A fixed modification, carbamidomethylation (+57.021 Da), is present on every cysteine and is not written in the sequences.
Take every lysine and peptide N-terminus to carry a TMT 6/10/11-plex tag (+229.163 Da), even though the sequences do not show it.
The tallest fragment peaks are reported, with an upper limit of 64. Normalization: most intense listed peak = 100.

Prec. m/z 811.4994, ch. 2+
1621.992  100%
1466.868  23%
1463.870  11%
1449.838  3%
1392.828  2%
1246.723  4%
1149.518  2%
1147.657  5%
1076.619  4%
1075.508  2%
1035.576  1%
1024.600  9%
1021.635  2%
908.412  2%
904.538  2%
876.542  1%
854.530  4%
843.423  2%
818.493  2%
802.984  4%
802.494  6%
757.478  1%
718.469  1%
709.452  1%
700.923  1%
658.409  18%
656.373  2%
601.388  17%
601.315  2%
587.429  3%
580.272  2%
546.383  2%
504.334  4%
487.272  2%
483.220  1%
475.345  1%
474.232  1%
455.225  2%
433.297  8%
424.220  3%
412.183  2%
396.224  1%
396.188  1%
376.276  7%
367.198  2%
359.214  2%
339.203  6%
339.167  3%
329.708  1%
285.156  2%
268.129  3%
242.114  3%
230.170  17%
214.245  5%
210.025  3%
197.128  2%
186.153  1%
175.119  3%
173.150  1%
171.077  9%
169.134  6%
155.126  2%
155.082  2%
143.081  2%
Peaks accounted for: 376.276 = y1 +K, 475.345 = y2 +V, 546.383 = y3 +A, 904.538 = y7, 1035.576 = y8 +M, 587.429 = b1 +K, 718.469 = b2 +M, 876.542 = b4 +SA, 1076.619 = b6 +AE, 1147.657 = b7 +A, 1246.723 = b8 +V, 329.708 = y4-NH3 2+, 802.494 = precursor-H2O 2+, 802.984 = precursor-NH3 2+, 1621.992 = precursor, 230.170 = whole tag
Rank 1: KMSAAEAVK (very high)
Chemical formula: C63[13C]12H131N14[15N]3O19S
Matched intensity: 45%
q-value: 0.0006
Protein match: Desmoplakin (DSP, P15924)
Precursor neutral mass: 1620.984 Da

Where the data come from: Source organism: Homo sapiens. The digesting enzyme was trypsin. Data were collected on Q Exactive HF-X. Note that fragments of known charge are reported as if singly charged.